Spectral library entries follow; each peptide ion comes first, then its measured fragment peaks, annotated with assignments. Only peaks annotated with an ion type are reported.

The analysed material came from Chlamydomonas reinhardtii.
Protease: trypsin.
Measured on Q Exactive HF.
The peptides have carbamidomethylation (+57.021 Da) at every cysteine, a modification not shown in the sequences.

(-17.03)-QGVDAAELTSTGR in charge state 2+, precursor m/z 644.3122
175.119 (57) [y1] / 232.140 (32) [y2] / 240.134 (90) [a3] / 268.129 (85) [b3]
333.188 (28) [y3] / 355.161 (18) [a4] / 383.155 (499) [b4] / 420.220 (174) [y4]
426.198 (43) [a5] / 436.183 (22) [b5-H2O] / 454.193 (362) [b5] / 507.217 (45) [b6-H2O]
521.268 (433) [y5] / 525.231 (111) [b6] / 616.339 (40) [y6-H2O] / 634.353 (627) [y6]
745.382 (138) [y7-H2O] / 763.393 (999) [y7] / 834.428 (937) [y8] / 888.441 (275) [y9-NH3]
905.467 (261) [y9]
Estimated probability: 0.99